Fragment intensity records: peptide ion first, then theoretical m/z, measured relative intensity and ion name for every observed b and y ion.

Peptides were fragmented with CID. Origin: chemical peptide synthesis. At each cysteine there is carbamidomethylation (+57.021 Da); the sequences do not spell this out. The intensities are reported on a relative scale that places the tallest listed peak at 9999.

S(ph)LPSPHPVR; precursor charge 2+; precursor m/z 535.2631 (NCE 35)
175.1190 300 = y1
281.0897 400 = b2
303.1795 600 = y5^2
371.2401 1400 = y3
395.2219 9999 = y7^2
451.7640 2099 = y8^2
465.1745 200 = b4
508.2990 100 = y4
605.3518 1100 = y5
692.3839 1200 = y6
699.2862 600 = b6
789.4366 1100 = y7
895.4073 100 = b8

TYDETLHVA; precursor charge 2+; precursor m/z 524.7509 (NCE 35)
189.1234 100 = y2
265.1183 3100 = b2
326.1823 1100 = y3
380.1452 1100 = b3
392.6954 900 = y7^2
430.6929 300 = b7^2
439.2664 900 = y4
474.2271 1000 = y8^2
480.2271 7699 = b8^2
509.1878 1500 = b4
540.3140 1400 = y5
610.2355 200 = b5
669.3566 1500 = y6
723.3196 400 = b6
784.3835 9999 = y7
860.3785 900 = b7
947.4469 200 = y8
959.4469 100 = b8

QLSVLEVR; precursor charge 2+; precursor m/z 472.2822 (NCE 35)
175.1190 700 = y1
242.1499 1000 = b2
274.1874 5200 = y2
329.1819 200 = b3
351.7109 900 = y6^2
403.2299 5200 = y3
428.2504 200 = b4
516.3140 9999 = y4
615.3824 900 = y5
670.3770 400 = b6
702.4145 4099 = y6

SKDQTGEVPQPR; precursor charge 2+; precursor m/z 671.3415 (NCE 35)
216.1343 600 = b2
272.1717 1100 = y2
331.1612 800 = b3
400.2303 400 = y3
442.2352 400 = y8^2
459.2198 300 = b4
497.2831 9999 = y4
560.2675 600 = b5
596.3515 3701 = y5
617.2889 300 = b6
627.8255 400 = y11^2
725.3940 900 = y6
746.3315 1300 = b7
782.4155 5000 = y7
845.4000 3999 = b8
883.4632 3501 = y8
942.4527 200 = b9
1011.5218 1999 = y9
1070.5112 1100 = b10
1126.5487 3701 = y10

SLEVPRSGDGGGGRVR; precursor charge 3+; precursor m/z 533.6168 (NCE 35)
175.1190 300 = y1
201.1234 1200 = b2
274.1874 200 = y2
301.1801 200 = y6^2
330.1660 9999 = b3
385.2138 500 = b7^2
387.2043 400 = y8^2
415.7150 100 = y9^2
429.2344 200 = b4
459.2310 300 = y10^2
471.2380 200 = b9^2
499.7487 300 = b10^2
556.7702 100 = b12^2
585.8080 2700 = y12^2
601.3528 100 = y6
635.3422 1800 = y13^2
658.3743 1200 = y7
663.3315 700 = b14^2
682.3882 1500 = b6
699.8635 3000 = y14^2
712.8657 300 = b15^2
756.4055 100 = y15^2
826.4418 200 = b8
941.4687 2800 = b9

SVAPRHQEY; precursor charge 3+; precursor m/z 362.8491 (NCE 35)
182.0812 100 = y1
187.1077 800 = b2
415.2012 200 = y6^2
450.7198 9999 = y7^2
453.2330 500 = b8^2
500.2540 400 = y8^2